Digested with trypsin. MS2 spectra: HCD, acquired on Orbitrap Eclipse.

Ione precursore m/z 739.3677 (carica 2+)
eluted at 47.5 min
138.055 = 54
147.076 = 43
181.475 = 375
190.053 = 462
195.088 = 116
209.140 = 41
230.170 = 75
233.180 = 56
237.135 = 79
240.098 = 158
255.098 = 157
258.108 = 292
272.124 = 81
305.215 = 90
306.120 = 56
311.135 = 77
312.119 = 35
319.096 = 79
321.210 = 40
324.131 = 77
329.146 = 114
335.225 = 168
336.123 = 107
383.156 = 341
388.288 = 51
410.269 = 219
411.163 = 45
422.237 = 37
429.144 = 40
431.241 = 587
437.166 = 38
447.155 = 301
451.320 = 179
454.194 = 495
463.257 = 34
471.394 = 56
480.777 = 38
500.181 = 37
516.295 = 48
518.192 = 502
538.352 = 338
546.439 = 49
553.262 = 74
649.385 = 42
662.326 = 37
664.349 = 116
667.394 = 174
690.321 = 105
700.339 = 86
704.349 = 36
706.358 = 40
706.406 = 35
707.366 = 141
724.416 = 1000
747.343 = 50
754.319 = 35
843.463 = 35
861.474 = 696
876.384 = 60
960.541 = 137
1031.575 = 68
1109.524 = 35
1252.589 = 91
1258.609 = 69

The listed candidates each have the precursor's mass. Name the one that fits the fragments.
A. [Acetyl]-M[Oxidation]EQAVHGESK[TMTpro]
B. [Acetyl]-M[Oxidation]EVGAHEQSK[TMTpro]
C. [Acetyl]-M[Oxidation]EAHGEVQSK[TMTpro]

Answer: A
A count of matched b and y ions gives 15 for A, 4 for B and 4 for C.

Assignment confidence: 99%
Interpreted peaks: 451.320 is y1 +K[TMTpro]; 538.352 is y2 +S; 667.394 is y3 +E; 724.416 is y4 +G; 861.474 is y5 +H; 431.241 is y5++; 960.541 is y6 +V; 480.777 is y6++; 1031.575 is y7 +A; 516.295 is y7++; 190.053 is b1 +[Acetyl]-M[Oxidation]; 319.096 is b2 +E; 447.155 is b3 +Q; 518.192 is b4 +A; 754.319 is b6 +VH; 649.385 is y3-H2O; 706.406 is y4-H2O; 843.463 is y5-H2O; 422.237 is y5-H2O++; 255.098 is b2-CH4SO; 383.156 is b3-CH4SO; 429.144 is b3-H2O; 454.194 is b4-CH4SO; 500.181 is b4-H2O; 553.262 is b5-CH4SO; 690.321 is b6-CH4SO; 747.343 is b7-CH4SO; 876.384 is b8-CH4SO; 707.366 is prec-CH4SO++; 195.088 is int HG; 209.140 is int VH-CO; 237.135 is int VH; 240.098 is int EQ-H2O; 258.108 is int EQ; 306.120 is int HGE-H2O; 311.135 is int EQA-H2O; 324.131 is int HGE; 329.146 is int EQA; 411.163 is int HGES; 305.215 is whole tag